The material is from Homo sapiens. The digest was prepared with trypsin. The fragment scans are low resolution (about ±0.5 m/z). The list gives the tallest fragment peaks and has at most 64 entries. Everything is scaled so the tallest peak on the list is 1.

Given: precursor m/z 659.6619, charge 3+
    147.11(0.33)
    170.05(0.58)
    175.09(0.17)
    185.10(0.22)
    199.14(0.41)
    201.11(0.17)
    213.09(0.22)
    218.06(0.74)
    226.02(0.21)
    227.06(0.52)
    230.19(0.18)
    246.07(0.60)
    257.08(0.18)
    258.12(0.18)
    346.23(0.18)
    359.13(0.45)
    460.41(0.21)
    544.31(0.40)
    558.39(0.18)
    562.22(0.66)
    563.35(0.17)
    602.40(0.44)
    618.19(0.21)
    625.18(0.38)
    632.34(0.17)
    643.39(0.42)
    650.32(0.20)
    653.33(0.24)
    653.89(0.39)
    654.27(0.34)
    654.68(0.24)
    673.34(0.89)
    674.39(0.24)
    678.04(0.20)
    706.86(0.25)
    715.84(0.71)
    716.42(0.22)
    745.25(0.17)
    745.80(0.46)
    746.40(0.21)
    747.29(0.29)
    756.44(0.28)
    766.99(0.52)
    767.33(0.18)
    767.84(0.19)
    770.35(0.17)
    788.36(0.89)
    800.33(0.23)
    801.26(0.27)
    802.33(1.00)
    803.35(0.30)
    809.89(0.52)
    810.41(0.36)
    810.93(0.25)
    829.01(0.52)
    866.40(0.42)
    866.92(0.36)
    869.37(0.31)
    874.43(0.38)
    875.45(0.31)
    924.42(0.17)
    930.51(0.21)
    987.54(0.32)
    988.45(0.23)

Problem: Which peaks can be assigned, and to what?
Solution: y1 = 147.11 | a2 = 218.06 | b2 = 246.07 | y2-NH3 = 258.12 | y3 = 346.23 | b3 = 359.13 | y6 = 602.40 | b5 = 618.19 | precursor-H2O+++ = 653.89 | y7 = 673.34 | y7 isotope = 674.39 | y13++ = 745.80 | b6 = 747.29 | y8 = 802.33 | y8 isotope = 803.35 | y14++ = 809.89 | y15++ = 866.40 | y9 = 930.51

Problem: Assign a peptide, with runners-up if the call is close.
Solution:
#1 NMLKMEWNKEAAANAQK (confidence 99%)